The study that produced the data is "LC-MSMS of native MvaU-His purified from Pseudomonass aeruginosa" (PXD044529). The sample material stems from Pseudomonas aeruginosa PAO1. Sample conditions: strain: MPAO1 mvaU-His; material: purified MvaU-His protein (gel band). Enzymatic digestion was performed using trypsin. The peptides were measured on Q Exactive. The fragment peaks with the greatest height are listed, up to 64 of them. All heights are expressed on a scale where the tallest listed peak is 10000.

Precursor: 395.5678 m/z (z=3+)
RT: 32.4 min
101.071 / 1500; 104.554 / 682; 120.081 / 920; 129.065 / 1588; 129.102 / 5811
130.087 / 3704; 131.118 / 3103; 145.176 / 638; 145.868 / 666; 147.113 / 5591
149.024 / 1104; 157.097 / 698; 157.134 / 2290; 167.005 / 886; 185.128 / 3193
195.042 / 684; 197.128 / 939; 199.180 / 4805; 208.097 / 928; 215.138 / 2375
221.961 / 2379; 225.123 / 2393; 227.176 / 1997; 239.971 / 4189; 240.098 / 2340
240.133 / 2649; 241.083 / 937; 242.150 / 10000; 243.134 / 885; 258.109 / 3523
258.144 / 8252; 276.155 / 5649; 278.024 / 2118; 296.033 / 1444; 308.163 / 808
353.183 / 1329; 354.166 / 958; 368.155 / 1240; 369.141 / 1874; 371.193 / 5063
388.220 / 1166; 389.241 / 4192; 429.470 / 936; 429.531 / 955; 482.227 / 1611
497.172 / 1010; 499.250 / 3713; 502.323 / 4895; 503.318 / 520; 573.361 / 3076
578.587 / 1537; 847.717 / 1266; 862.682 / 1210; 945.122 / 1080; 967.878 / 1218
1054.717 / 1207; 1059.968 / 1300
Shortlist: {"LQEQLALLEK": "99%"}
Modifications: none | Chemical formula: C53H93N13O17 | Calculated mass: 1183.6812 Da | Precursor mass error: +0.3 ppm | Share of listed intensity explained: 67% | Bond coverage: 8 of 9 | Protein match: MvaT DNA-binding domain-containing protein (PA2667, Q9I0H1) | Location: 14-23 | Observed mass: 1183.682 Da
Marked peaks:
101.071,imm Q
129.102,y1-H2O+
130.087,y1-NH3+
147.113,y1+
157.134,int LA-CO
185.128,int LA
199.180,int LL-CO
215.138,int LE-CO
225.123,b2-NH3+
227.176,int LL
240.098,int QE-H2O
242.150,b2+
243.134,int LE
258.109,int QE
258.144,y2-H2O+
276.155,y2+
353.183,b3-H2O+
354.166,b3-NH3+
371.193,b3+
389.241,y3+
482.227,b4-NH3+
499.250,b4+
502.323,y4+
573.361,y5+